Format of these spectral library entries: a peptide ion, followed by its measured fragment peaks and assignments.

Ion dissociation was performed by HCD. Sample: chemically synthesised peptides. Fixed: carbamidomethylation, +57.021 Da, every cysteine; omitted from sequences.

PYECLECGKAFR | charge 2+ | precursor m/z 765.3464
103.651 : 27
120.901 : 36
122.954 : 36
126.145 : 31
129.101 : 103
136.075 : 98 Y immonium
136.318 : 36
141.096 : 36
147.408 : 77
147.422 : 135
175.119 : 326 y1
202.458 : 73
209.753 : 77
233.128 : 550 a2
235.142 : 186
253.670 : 74
261.123 : 538 b2
299.014 : 71
310.346 : 75
312.478 : 71
322.185 : 223 y2
342.100 : 72
390.165 : 585 b3
393.224 : 316 y3
397.979 : 73
403.676 : 66
436.169 : 78
441.209 : 79
494.816 : 71
509.353 : 85
521.317 : 128 y4
550.193 : 354 b4
570.769 : 322 y9++
578.337 : 251 y5
626.280 : 214 y10-H2O++
635.289 : 999 y10++
642.834 : 71
656.037 : 76
663.276 : 196 b5
686.097 : 73
711.857 : 109
713.307 : 99
716.820 : 826 y11++
719.836 : 269
721.810 : 107
724.789 : 79
724.870 : 160
738.371 : 621 y6
747.323 : 90
755.864 : 195
756.340 : 763 p-H2O++
756.779 : 211
759.688 : 107
761.988 : 83
767.520 : 71
792.318 : 308 b6
818.776 : 76
824.356 : 81
853.147 : 84
867.411 : 696 y7
902.375 : 78
946.204 : 78
952.347 : 91 b7
973.452 : 71
980.497 : 462 y8
981.486 : 147
1026.068 : 79
1026.406 : 93
1046.201 : 72
1084.732 : 76
1084.877 : 77
1094.776 : 74
1095.614 : 76
1137.467 : 163 b9
1140.526 : 650 y9
1203.495 : 73
1208.496 : 95 b10
1250.496 : 81
1256.632 : 75
1267.490 : 173
1269.567 : 798 y10
1355.560 : 185 b11
1375.019 : 79
1432.622 : 271 y11
Estimated confidence: confident